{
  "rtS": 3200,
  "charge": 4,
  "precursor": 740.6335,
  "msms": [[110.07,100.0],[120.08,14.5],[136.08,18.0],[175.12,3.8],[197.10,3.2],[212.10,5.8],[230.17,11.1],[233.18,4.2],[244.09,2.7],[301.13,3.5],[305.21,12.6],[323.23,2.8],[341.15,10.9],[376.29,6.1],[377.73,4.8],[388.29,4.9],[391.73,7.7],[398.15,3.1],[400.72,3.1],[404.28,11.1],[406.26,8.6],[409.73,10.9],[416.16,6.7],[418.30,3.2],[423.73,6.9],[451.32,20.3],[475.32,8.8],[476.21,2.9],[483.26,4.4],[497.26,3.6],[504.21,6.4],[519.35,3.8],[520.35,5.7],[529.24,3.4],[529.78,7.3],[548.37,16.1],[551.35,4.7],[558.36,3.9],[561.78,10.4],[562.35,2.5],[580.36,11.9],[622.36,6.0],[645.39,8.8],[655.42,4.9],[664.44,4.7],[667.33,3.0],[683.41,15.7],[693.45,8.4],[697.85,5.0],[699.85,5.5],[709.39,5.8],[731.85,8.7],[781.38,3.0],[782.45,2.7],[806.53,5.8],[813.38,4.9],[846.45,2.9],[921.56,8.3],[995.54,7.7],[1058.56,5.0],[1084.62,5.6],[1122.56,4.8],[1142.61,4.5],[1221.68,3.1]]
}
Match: [+304.2071]-VAM[+15.9949]SHFEPNEYIHYDLLEK[+304.2071] - 99%
Chemical formula: C123[13C]14H205N27[15N]4O39S
Theoretical neutral mass: 2958.5083 Da
Explained intensity: 68%
Backbone bonds with an ion: 17 of 18
Protein's organism: Homo sapiens
Neutral mass: 2958.505 Da
Order not fixed by the main ion series: P8-N9
Peak annotations: 110.07 -> H immonium | 120.08 -> F immonium | 136.08 -> Y immonium | 212.10 -> PN internal | 244.09 -> NE internal | 301.13 -> HY internal | 305.21 -> whole tag | 341.15 -> EPN internal | 376.29 -> a1 | 404.28 -> b1 | 416.16 -> HYD internal | 423.73 -> b5++ | 451.32 -> y1 | 475.32 -> b2 | 497.26 -> b6++ | 504.21 -> PNEY internal | 529.24 -> IHYD internal | 558.36 -> b3-CH4SO | 561.78 -> b7++ | 562.35 -> y2-H2O | 580.36 -> y2 | 622.36 -> b3 | 645.39 -> b4-CH4SO | 667.33 -> b9++ | 693.45 -> y3 | 709.39 -> b4 | 731.85 -> b10++ | 782.45 -> b5-CH4SO | 806.53 -> y4 | 813.38 -> b11++ | 846.45 -> b5 | 921.56 -> y5 | 1058.56 -> b7-CH4SO | 1084.62 -> y6 | 1122.56 -> b7 | 1221.68 -> y7

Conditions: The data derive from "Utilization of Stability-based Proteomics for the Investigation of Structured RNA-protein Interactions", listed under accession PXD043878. Sample source (organism): Homo sapiens. Sample conditions: strain: LNCaP; material: nuclear lysate. Digestion of the proteins employed trypsin. Note that the data were acquired on Orbitrap Exploris 480 with HCD fragmentation.